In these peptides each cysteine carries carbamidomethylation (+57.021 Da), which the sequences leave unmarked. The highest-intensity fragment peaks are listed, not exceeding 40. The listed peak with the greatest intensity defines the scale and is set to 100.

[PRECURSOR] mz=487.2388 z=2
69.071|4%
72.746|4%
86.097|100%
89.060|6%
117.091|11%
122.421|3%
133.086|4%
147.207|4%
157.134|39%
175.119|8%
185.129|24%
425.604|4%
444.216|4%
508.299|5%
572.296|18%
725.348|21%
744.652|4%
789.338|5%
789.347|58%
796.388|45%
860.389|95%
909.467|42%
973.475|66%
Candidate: IAGCHM(ox)IR
Estimated confidence: 0.99
Other candidates: none in contention
Monoisotopic mass: 972.4633 Da
Explained peaks: 86.097 immonium L/I | 157.134 a2 | 175.119 y1 | 185.129 b2 | 508.299 y4-CH4SO | 572.296 y4 | 725.348 y6-CH4SO | 789.347 y6 | 796.388 y7-CH4SO | 860.389 y7 | 973.475 parent

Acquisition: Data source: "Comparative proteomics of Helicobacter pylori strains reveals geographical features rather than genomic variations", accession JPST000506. Sample conditions: organism: Helicobacter pylori. Digestion of the proteins employed trypsin.